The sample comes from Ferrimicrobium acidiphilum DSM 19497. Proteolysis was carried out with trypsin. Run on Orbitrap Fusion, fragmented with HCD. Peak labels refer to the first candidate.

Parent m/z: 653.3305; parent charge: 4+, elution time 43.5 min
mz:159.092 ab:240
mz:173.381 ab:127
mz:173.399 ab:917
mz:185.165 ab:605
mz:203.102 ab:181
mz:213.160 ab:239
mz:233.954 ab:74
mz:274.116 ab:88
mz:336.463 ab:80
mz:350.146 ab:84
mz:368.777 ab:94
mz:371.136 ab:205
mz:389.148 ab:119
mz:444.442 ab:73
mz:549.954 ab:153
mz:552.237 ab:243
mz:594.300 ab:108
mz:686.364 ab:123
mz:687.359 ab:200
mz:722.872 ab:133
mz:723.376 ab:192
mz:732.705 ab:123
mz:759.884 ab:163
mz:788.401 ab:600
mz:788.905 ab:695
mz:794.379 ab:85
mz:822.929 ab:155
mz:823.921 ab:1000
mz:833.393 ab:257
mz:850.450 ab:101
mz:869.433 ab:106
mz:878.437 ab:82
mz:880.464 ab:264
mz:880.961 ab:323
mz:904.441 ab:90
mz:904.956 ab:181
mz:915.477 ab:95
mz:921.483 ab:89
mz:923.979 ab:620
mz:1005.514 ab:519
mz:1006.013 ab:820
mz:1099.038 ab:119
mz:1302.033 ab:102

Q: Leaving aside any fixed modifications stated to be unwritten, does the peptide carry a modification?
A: None to report.

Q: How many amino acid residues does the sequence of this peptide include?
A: Number of residues: 24.

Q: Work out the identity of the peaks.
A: 823.921: y16++ | 1006.013: y19++ M+1 | 788.905: y15++ M+1 | 923.979: y18++ | 185.165: a2 | 788.401: y15++ | 1005.514: y19++ | 880.961: y17++ M+1 | 880.464: y17++ | 833.393: b7-H2O | 552.237: y5 | 159.092: W immonium | 213.160: b2 | 371.136: internal DSW-H2O | 203.102: y2 | 759.884: y14++ | 732.705: y20+++ | 686.364: y13++ | 389.148: internal DSW | 594.300: y11++ | 850.450: y8 | 915.477: y18-NH3++ | 904.441: y9-NH3 | 921.483: y9 | 350.146: internal PHD

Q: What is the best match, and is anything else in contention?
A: LVDSWYSLAGFALHEAGLKPHDPS
Estimated confidence: very strong